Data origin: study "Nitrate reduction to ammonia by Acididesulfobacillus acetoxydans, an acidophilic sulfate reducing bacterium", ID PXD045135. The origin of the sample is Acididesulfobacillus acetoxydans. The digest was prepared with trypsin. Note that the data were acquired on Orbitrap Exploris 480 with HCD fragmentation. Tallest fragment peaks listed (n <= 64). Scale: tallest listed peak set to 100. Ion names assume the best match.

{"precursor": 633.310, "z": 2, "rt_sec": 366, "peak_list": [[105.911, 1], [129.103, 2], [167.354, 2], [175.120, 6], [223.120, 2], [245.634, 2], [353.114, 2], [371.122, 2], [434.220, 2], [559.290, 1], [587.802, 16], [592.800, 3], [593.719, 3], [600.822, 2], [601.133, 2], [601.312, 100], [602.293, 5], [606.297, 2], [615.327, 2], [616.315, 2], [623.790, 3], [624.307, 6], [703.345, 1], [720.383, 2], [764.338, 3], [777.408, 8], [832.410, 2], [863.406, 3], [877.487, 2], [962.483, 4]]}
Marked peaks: y(1) (175.120), y(3) (434.220), y(6) (764.338), y(7) (863.406), y(8) (962.483), b(5) (616.315), b(6) (703.345), b(7) (832.410), prec-CH4SO 2+ (601.312), prec-H2O 2+ (624.307)
Candidate sequences: {"M[+15.9949]RVVNSEQMR": 0.99}
Modifications: oxidation on M1 | Elemental formula: C49H88N18O17S2 | Explained intensity: 68% | Bonds covered: 7 of 9 | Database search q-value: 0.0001 | Source protein: Bifunctional NAD(P)H-hydrate repair enzyme (nnrE, A0A8S0Y2D9) | Measured neutral mass: 1264.605 Da